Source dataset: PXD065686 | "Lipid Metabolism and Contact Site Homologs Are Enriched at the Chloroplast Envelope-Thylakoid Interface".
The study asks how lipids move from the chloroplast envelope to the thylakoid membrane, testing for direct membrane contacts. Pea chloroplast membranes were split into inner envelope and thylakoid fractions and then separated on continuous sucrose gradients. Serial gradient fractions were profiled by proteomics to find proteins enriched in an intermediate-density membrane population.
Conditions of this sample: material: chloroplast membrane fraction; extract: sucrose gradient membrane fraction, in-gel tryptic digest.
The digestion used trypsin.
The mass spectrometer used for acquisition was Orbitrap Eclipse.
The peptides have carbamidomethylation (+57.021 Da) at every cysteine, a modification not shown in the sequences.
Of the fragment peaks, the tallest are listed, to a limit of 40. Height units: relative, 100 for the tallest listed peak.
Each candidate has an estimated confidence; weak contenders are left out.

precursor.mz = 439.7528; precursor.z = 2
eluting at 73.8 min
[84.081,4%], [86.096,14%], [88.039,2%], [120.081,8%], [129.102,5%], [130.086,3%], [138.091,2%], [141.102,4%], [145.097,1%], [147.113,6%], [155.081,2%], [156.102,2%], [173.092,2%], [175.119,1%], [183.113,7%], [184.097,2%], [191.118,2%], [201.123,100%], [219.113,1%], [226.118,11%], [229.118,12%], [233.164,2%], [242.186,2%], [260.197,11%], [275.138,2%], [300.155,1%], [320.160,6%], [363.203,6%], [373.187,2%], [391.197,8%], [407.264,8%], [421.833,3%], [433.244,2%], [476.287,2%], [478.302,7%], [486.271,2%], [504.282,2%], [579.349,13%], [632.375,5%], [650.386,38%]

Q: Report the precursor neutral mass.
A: 877.491 Da, calculated as (m/z − 1.00728) × 2.

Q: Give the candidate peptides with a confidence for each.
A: DLATAFLK
Certainty: 99%
Competing matches: none

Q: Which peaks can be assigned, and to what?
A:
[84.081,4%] K-NH3 immonium, [86.096,14%] L/I immonium, [88.039,2%] a1, [120.081,8%] F immonium, [129.102,5%] y1-H2O, [130.086,3%] y1-NH3, [138.091,2%] ?, [141.102,4%] ?, [145.097,1%] int AT-CO, [147.113,6%] y1, [155.081,2%] int AT-H2O, [156.102,2%] ?, [173.092,2%] int AT, [175.119,1%] ?, [183.113,7%] ?, [184.097,2%] ?, [191.118,2%] int AF-CO, [201.123,100%] a2, [219.113,1%] int AF, [226.118,11%] ?, [229.118,12%] b2, [233.164,2%] ?, [242.186,2%] y2-H2O, [260.197,11%] y2, [275.138,2%] ?, [300.155,1%] b3, [320.160,6%] int TAF, [363.203,6%] ?, [373.187,2%] ?, [391.197,8%] int ATAF, [407.264,8%] y3, [421.833,3%] ?, [433.244,2%] int TAFL, [476.287,2%] ?, [478.302,7%] y4, [486.271,2%] ?, [504.282,2%] ?, [579.349,13%] y5, [632.375,5%] y6-H2O, [650.386,38%] y6

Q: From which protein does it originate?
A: Chloroplast stem-loop binding protein of 41 kDa b (KIW84_030679, A0A9D4XT18, Pisum sativum), residues 252 to 259.

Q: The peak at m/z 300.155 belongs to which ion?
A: The peak at m/z 300.155 is assigned to b3, which represents the first 3 residues (DLA), charge 1+.